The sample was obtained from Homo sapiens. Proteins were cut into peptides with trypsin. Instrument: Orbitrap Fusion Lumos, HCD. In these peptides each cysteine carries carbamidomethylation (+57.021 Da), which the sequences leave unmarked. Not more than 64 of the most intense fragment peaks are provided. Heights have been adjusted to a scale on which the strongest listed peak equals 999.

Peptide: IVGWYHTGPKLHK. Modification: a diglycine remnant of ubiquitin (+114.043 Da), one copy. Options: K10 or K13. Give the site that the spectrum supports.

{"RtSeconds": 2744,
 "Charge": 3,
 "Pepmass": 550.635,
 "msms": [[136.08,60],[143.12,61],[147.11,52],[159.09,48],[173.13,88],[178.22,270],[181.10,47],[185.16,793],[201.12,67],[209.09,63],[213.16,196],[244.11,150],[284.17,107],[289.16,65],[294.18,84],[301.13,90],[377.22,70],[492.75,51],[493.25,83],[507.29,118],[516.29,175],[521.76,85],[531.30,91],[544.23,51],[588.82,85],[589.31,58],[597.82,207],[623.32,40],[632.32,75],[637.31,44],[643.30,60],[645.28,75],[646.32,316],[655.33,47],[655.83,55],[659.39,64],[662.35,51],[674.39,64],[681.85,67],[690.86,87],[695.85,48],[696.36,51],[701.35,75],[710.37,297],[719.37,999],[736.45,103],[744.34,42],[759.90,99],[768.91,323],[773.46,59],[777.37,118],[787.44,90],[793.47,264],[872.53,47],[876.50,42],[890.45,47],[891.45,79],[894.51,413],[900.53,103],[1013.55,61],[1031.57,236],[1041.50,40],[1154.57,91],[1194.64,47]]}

Localization to K10 is in line with y1 at 147.11 and y2 at 284.17; localization to K13 is not. Site = K10; peptide = IVGWYHTGPK[GG]LHK.

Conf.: 0.98
Explained peaks: 719.37 -> y11++; 185.16 -> a2; 894.51 -> y7; 768.91 -> y12++; 710.37 -> y11-H2O++; 793.47 -> y6; 1031.57 -> y8; 597.82 -> y9++; 213.16 -> b2; 516.29 -> y8++; 244.11 -> internal GW; 507.29 -> y8-H2O++; 284.17 -> y2; 736.45 -> y5; 759.90 -> y12-H2O++; 301.13 -> internal YH; 690.86 -> y10++; 588.82 -> y9-H2O++; 681.85 -> y10-H2O++; 136.08 -> imm. Y; 589.31 -> y9-NH3++; 147.11 -> y1; 544.23 -> internal GWYH; 159.09 -> imm. W; 1194.64 -> y9; 876.50 -> y7-H2O